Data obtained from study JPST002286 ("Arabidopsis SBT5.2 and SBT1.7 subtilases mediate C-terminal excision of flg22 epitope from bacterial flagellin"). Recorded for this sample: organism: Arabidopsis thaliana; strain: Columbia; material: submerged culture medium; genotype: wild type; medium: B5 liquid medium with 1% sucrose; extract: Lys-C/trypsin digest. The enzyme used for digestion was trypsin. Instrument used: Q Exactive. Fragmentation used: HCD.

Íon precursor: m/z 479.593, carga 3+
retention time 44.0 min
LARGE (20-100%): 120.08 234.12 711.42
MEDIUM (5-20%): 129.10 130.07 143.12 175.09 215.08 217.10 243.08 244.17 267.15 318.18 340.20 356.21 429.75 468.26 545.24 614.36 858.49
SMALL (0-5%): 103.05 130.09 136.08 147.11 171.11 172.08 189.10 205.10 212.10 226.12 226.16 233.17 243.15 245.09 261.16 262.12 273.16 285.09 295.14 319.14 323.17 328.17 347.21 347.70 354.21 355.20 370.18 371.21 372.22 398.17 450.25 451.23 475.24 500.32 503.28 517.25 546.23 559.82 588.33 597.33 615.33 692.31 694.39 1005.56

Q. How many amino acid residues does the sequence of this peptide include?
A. The peptide has 12 residues.

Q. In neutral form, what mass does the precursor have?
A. 1435.757 Da = 3 × (m/z − 1.00728).

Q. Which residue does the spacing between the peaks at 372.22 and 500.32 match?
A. The spacing comes out at 128.10. That corresponds to lysine (K), residue mass 128.09.

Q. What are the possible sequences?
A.
* NFGLFFPNKQPK, 99%

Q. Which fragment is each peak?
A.
- 147.11: y1
- 244.17: y2
- 372.22: y3
- 500.32: y4
- 614.36: y5
- 711.42: y6
- 356.21: y6++
- 858.49: y7
- 429.75: y7++
- 1005.56: y8
- 503.28: y8++
- 559.82: y9++
- 588.33: y10++
- 262.12: b2
- 319.14: b3
- 129.10: y1-H2O
- 130.09: y1-NH3
- 226.16: y2-H2O
- 354.21: y3-H2O
- 355.20: y3-NH3
- 694.39: y6-NH3
- 347.70: y6-NH3++
- 245.09: b2-NH3
- 234.12: a2
- 143.12: GL-CO internal
- 171.11: GL internal
- 205.10: FG internal
- 212.10: PN internal
- 226.12: QP internal
- 233.17: LF-CO internal
- 243.15: NK internal
- 261.16: LF internal
- 267.15: FF-CO internal
- 295.14: FF internal
- 318.18: FGL internal
- 340.20: PNK internal
- 371.21: NKQ internal
- 468.26: PNKQ internal
- 120.08: imm F

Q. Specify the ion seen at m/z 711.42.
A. At m/z 711.42: y6, corresponding to the last 6 residues (PNKQPK), charge 1+.